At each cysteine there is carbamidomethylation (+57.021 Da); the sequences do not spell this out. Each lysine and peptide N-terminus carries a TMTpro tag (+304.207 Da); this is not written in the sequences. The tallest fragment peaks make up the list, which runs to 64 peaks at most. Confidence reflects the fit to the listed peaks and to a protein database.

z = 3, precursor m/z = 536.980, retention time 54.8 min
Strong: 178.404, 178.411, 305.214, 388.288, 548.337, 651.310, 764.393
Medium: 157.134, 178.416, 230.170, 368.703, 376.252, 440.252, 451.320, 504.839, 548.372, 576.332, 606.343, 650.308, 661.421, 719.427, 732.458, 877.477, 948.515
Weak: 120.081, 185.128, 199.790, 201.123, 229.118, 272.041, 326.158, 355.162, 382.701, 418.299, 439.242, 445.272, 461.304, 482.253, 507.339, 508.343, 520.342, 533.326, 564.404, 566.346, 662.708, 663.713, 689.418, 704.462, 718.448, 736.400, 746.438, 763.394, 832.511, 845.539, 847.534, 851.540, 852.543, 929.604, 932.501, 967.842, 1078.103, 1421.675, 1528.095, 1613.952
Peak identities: 451.320 (y1), 548.337 (y2), 661.421 (y3), 732.458 (y4), 845.539 (y5), 376.252 (b1), 651.310 (b3), 764.393 (b4), 877.477 (b5), 948.515 (b6), 736.400 (a4), 305.214 (cleaved tag)
Leading candidate: ACDILAID[Dehydrated]K, fairly confident
Modified residues: dehydration on D8
Calculated monoisotopic mass: 1607.9202 Da
Matched intensity: 44%
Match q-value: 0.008
Neutral mass: 1607.918 Da
Residues whose order the peaks leave open: C2-D3

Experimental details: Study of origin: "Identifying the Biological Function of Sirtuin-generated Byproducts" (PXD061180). Sample species: Homo sapiens. Experimental condition: strain: HCT116; material: cell lysate; extract: soluble fraction after 48-58 °C heat gradient; multiplexed treatments: water control, O-acetyl-ADP-ribose, ADP-ribose, nicotinamide, NAD, AMP (1 mM each). The protein sample was treated with trypsin for digestion. Setup: Orbitrap Fusion Lumos, HCD.